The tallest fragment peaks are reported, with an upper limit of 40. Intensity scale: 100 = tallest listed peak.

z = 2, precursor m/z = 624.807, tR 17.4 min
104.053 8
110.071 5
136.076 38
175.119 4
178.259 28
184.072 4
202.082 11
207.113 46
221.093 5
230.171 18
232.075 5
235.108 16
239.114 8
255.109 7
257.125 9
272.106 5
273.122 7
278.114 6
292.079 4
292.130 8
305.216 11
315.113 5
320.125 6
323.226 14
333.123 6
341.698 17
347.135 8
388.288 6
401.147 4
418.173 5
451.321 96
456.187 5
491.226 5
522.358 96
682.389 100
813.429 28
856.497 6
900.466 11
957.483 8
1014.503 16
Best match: AYGGSMC(+57.02)AK(+304.21), 99%
Chemical formula: C46[13C]7H86N12[15N]2O16S2 | Calculated monoisotopic mass: 1247.5963 Da | Bond coverage: 7 of 8 | From protein: Large ribosomal subunit protein eL34 (Rpl34, Q9D1R9) | Protein positions: 77-85 | Taxon: Mus musculus | Precursor neutral mass: 1247.599 Da
Peak assignments: y1 (451.321) | y2 (522.358) | y3 (682.389) | y4 (813.429) | y5 (900.466) | y6 (957.483) | y7 (1014.503) | b2 (235.108) | b3 (292.130) | b5-H2O (418.173) | a2 (207.113) | internal GGS-H2O (184.072) | internal GGS (202.082) | internal YG (221.093) | internal C(+57.02)A (232.075) | internal YGG (278.114) | internal MC(+57.02) (292.079) | internal GGSM (333.123) | imm. M (104.053) | imm. Y (136.076) | tag ion (305.216)

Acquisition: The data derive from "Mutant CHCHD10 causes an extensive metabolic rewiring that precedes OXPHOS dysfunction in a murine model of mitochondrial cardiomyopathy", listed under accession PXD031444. Origin (species): Mus musculus. Recorded for this sample: material: heart. For digestion, trypsin was used. Instrument: Orbitrap Fusion Lumos, HCD.